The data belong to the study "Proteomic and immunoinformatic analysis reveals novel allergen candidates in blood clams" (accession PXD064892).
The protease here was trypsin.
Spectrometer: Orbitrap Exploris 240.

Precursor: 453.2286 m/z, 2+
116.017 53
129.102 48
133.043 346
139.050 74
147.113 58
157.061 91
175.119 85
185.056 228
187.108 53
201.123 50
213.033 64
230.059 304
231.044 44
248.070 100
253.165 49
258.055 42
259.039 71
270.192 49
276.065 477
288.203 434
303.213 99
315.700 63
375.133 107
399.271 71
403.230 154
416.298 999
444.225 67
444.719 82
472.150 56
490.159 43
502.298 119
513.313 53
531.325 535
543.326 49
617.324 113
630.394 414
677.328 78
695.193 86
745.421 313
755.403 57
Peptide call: C[Carbamidomethyl]DVDIRK (0.90)
Mods: carbamidomethylation on C1; Molecular formula: C36H64N12O13S; Monoisotopic mass: 904.4437 Da; Error: -1.1 ppm; Matched intensity: 64%; Precursor neutral mass: 904.443 Da; Order taken from the database: none
Peak labels:
116.017 53 ?
129.102 48 y1-H2O
133.043 346 a1
139.050 74 ?
147.113 58 y1
157.061 91 ?
175.119 85 ?
185.056 228 ?
187.108 53 ?
201.123 50 ?
213.033 64 ?
230.059 304 ?
231.044 44 ?
248.070 100 a2
253.165 49 ?
258.055 42 b2-H2O
259.039 71 ?
270.192 49 internal IR
276.065 477 b2
288.203 434 ?
303.213 99 y2
315.700 63 y5++
375.133 107 b3
399.271 71 y3-NH3
403.230 154 ?
416.298 999 y3
444.225 67 precursor-H2O++
444.719 82 precursor-NH3++
472.150 56 b4-H2O
490.159 43 b4
502.298 119 ?
513.313 53 y4-H2O
531.325 535 y4
543.326 49 ?
617.324 113 ?
630.394 414 y5
677.328 78 ?
695.193 86 ?
745.421 313 y6
755.403 57 ?